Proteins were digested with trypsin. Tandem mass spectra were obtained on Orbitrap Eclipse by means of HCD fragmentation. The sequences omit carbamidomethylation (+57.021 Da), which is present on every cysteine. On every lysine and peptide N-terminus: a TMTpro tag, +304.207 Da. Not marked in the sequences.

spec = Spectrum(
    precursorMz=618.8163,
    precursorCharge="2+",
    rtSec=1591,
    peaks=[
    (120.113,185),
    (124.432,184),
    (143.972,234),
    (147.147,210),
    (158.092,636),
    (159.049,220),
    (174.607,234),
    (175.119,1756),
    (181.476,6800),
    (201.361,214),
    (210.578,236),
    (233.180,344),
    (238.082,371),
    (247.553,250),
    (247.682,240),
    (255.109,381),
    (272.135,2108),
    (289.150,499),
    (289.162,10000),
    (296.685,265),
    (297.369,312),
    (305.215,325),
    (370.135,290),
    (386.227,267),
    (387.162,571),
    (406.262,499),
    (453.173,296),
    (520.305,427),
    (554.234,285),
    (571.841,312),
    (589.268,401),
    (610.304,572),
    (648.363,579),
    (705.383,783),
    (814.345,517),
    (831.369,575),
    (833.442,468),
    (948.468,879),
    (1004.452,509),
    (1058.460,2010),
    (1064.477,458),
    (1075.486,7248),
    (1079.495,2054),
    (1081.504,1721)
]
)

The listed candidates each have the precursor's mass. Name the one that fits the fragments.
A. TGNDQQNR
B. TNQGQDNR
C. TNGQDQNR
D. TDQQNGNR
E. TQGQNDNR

Option: B; peptide: TNQGQDNR. A count of matched b and y ions gives 5 for A, 10 for B, 7 for C, 5 for D and 6 for E.

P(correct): 0.99
Ions assigned: 175.119: y1, 289.162: y2, 589.268: y5, 831.369: y7, 406.262: b1, 520.305: b2, 648.363: b3, 705.383: b4, 833.442: b5, 948.468: b6, 158.092: y1-NH3, 272.135: y2-NH3, 387.162: y3-NH3, 814.345: y7-NH3, 610.304: precursor-NH3++, 305.215: intact tag